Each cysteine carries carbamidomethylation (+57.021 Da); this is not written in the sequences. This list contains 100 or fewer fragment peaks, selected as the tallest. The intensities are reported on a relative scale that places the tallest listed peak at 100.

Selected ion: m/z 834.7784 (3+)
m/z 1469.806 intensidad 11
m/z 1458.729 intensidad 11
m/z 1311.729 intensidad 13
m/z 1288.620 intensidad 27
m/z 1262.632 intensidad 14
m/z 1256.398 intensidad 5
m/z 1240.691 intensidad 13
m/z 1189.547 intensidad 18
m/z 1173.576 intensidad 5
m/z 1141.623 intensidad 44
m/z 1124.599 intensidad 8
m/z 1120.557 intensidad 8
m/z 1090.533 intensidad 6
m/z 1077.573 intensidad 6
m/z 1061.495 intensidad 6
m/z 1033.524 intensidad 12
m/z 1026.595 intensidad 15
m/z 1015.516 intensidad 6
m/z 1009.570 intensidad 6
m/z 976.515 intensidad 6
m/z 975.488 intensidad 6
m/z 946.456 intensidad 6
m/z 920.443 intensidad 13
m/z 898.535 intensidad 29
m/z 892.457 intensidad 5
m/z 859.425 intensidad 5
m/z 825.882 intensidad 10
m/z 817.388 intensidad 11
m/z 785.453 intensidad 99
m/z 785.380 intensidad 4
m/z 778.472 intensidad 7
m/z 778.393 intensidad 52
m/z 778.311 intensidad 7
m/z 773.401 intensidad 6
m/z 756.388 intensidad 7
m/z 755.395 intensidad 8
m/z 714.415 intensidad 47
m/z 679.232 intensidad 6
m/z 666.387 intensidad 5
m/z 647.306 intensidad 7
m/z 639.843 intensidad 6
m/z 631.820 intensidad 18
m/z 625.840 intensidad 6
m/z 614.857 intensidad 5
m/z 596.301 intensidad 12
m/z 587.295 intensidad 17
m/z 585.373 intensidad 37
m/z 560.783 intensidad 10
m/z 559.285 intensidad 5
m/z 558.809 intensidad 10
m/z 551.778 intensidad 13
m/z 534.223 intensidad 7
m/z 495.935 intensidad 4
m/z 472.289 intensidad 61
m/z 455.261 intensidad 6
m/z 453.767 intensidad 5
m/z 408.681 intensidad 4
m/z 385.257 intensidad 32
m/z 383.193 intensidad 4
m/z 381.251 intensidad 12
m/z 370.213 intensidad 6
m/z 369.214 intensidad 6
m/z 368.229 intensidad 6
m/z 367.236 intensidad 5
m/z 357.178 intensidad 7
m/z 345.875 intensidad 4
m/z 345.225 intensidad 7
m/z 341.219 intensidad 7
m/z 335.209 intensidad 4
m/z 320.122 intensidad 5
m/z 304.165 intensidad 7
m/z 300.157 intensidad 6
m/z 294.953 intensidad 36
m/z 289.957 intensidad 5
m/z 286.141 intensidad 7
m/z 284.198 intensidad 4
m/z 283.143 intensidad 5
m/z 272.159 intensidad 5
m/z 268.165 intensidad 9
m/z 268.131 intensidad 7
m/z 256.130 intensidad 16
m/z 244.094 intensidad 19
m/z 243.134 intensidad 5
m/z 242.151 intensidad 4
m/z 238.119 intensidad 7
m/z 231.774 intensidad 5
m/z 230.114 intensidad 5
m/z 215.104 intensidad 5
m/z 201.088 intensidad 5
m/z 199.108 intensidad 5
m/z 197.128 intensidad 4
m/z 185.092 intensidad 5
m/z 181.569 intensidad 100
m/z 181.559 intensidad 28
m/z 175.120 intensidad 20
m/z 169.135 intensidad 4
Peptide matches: {"ATTITDK(ac)M(ox)ISAAVDQLAELSPLR": "99%"}
Chemical formula: C107H184N28O38S | Theoretical neutral mass: 2501.3047 Da | Precursor error: +3.5 ppm | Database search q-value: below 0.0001 | Source protein: NAD-dependent malic enzyme, mitochondrial (MAE1, P36013) | Organism: Saccharomyces cerevisiae | Measured neutral mass: 2501.313 Da | Order taken from the database: A1-K7, P21-L22
Assigned peaks: 175.120 y1; 185.092 internal-SP; 201.088 internal-AE; 215.104 internal-VD; 230.114 internal-SAA; 242.151 internal-QL; 243.134 internal-EL; 244.094 internal-DQ; 256.130 b3-H2O; 272.159 internal-ISA; 286.141 internal-DK(ac); 357.178 internal-DQL; 368.229 y3-NH3; 369.214 b4-H2O; 385.257 y3; 455.261 y4-NH3; 472.289 y4; 534.223 internal-TDK(ac)M(ox); 551.778 b10-H2O(2+); 560.783 b10(2+); 585.373 y5; 587.295 b11-H2O(2+); 596.301 b11(2+); 631.820 b12(2+); 714.415 y6; 755.395 b7-H2O; 773.401 b7; 785.453 y7; 898.535 y8; 920.443 b8; 1009.570 y9-NH3; 1015.516 b9-H2O; 1026.595 y9; 1033.524 b9; 1120.557 b10; 1124.599 y10-NH3; 1141.623 y10; 1173.576 b11-H2O; 1240.691 y11; 1262.632 b12; 1311.729 y12; 1458.729 b14-H2O; 1469.806 y14

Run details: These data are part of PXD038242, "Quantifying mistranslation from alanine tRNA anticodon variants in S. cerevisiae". The sample originates from Saccharomyces cerevisiae. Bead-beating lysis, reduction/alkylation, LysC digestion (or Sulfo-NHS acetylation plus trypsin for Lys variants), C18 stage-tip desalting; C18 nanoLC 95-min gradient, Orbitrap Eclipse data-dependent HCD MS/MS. Digestion protease: trypsin. For these measurements the instrument was Orbitrap Eclipse and fragmentation was done by HCD.